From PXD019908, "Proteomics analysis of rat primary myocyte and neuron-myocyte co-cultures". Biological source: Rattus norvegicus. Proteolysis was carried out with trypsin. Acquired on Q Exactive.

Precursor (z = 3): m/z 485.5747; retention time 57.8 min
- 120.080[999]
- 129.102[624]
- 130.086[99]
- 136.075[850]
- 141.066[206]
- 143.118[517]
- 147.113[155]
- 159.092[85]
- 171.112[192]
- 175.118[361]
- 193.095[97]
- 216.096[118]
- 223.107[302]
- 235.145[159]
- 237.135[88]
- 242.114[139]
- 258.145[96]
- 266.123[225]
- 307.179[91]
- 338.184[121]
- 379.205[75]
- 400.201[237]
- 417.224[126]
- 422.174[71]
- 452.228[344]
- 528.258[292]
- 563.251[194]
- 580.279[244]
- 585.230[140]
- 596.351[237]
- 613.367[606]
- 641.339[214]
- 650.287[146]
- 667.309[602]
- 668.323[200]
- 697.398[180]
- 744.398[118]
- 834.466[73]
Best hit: YVHQLFSQNYR
Match confidence: 99%
Modifications: none
Molecular formula: C67H95N19O18
Monoisotopic mass: 1453.7102 Da
Mass error: -5.5 ppm
Explained intensity: 54%
From protein: Ras-related protein Rab (Rab32, A0ABK0LDU5)
Protein positions: 43-53
Measured neutral mass: 1453.702 Da
Order taken from the database: Y1-H3
Annotated peaks: immonium F at 120.080; immonium Y at 136.075; y1 at 175.118; SQ internal at 216.096; a2 at 235.145; VH internal at 237.135; HQ internal at 266.123; y2 at 338.184; b3 at 400.201; y3 at 452.228; b4 at 528.258; y4-NH3 at 563.251; y4 at 580.279; b5 at 641.339; y5-NH3 at 650.287; y5 at 667.309